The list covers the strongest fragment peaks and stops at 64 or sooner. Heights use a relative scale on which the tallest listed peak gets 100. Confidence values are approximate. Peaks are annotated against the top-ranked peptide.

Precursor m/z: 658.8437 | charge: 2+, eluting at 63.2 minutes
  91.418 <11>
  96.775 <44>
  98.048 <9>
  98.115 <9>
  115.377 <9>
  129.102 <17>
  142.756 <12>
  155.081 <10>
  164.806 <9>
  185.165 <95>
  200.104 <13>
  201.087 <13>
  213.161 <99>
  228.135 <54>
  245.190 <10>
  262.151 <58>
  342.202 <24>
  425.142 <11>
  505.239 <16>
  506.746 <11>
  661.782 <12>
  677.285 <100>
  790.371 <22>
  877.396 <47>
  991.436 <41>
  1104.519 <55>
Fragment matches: 677.285 is y6, 213.161 is b2, 185.165 is a2, 262.151 is y2, 1104.519 is y10, 228.135 is internal-IN, 877.396 is y8, 991.436 is y9, 790.371 is y7, 505.239 is y4
Ranking:
#1 LVINSLGDQDSR, high, 99%
Modified residues: none; Chemical formula: C54H93N17O21; Explained intensity: 72%; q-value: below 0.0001; Taxon: Bacillus subtilis; Neutral mass: 1315.673 Da; Residues whose order the peaks leave open: L1-V2, G7-D8, Q9-D10, S11-R12

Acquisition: The study's record names Escherichia coli and Bacillus subtilis subsp. subtilis 6051-HGW. Experimental condition: strain: ATCC 6051; material: cells; medium: Bacillus minimal medium with glucose; treatment: glucose-2-13C labeling; dose: 0% 13C2 glucose (natural abundance). The proteins had been digested by trypsin. The spectra come from Q Exactive Plus, and fragmentation was by HCD.